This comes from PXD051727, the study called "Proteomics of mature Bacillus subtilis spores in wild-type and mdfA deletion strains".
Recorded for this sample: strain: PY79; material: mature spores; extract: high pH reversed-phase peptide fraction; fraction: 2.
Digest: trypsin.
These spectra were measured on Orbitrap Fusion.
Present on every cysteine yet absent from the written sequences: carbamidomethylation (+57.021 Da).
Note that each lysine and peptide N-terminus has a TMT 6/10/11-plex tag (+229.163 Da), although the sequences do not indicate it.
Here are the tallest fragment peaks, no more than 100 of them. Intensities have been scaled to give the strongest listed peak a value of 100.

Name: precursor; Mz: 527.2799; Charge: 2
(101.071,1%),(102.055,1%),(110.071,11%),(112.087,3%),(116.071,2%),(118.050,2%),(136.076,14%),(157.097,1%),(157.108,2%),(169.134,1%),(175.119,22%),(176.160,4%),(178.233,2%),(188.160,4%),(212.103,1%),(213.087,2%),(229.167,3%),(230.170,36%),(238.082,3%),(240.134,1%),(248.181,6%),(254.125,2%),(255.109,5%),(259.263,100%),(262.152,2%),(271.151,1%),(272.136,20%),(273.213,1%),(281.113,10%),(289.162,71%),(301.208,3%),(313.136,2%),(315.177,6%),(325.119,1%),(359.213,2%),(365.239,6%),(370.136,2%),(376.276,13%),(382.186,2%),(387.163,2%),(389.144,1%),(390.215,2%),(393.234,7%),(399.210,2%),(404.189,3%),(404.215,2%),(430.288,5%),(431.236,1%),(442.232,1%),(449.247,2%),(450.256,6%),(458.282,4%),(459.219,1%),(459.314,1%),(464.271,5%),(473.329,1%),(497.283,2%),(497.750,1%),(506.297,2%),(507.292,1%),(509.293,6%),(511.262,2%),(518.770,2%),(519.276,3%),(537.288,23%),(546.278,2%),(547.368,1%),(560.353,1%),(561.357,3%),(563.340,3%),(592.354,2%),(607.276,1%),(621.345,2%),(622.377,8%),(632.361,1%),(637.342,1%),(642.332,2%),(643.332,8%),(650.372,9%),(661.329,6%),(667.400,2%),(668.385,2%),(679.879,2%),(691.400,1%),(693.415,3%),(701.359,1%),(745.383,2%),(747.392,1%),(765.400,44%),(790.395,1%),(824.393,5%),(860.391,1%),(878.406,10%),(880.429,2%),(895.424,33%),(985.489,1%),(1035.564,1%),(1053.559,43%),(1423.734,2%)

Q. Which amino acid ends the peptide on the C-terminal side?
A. Arginine, i.e. R.

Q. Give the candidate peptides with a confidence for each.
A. YGSIDNR (confidence 0.99)

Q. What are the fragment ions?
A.
  289.162 y2
  765.400 b5
  1053.559 prec
  230.170 cleaved tag
  537.288 b3
  175.119 y1
  272.136 y2-NH3
  136.076 imm(Y)
  650.372 b4
  622.377 a4
  393.234 b1
  450.256 b2
  509.293 a3
  661.329 y6
  365.239 a1
  112.087 imm(R-NH3)
  519.276 b3-H2O
  404.189 y3
  387.163 y3-NH3
  518.770 prec-NH3++
  157.108 y1-H2O
  632.361 b4-H2O
  271.151 y2-H2O
  747.392 b5-H2O

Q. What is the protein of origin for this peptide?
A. Uncharacterized zinc protease YmfH (ymfH, O31766), residues 44 to 50.